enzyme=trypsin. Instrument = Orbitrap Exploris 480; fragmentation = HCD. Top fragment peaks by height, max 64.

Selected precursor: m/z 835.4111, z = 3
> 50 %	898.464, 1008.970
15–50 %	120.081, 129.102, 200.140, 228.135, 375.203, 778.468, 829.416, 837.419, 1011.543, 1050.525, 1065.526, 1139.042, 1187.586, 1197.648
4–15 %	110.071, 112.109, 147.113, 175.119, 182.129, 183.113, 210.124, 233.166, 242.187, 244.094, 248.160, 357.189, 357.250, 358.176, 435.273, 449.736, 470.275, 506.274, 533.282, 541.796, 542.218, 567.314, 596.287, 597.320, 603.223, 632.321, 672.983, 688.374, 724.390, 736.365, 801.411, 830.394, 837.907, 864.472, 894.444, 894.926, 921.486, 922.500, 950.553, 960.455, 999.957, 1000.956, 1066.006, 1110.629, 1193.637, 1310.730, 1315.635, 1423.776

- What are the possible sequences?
  QVFLPMDVC[Carbamidomethyl]VQHGVSQEDFLR [0.99]

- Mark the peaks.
  1008.97 y17++ | 1139.04 y19++ | 200.14 a2 | 829.42 precursor-H2O+++ | 228.14 b2 | 120.08 immonium F | 1065.53 y18++ | 1050.53 y9 | 1187.59 y10 | 375.20 b3 | 837.42 y14++ | 358.18 b3-NH3 | 210.12 b2-H2O | 1315.64 y11 | 894.93 y15++ | 357.19 b3-H2O | 435.27 y3 | 470.28 b4-H2O | 960.46 y16++ | 175.12 y1 | 894.44 y7 | 110.07 immonium H | 999.96 y17-H2O++ | 533.28 y4-NH3
Apparently also in the isolation window: LKPC[Carbamidomethyl]PAGIIDQLSVIPNSNEPLK [z=3] - 147.11 y1 | 242.19 b2 | 357.25 y3 | 801.41 y7 | 898.46 y8 | 950.55 b9 | 1193.64 b11 | 1197.65 y11 | 1310.73 y12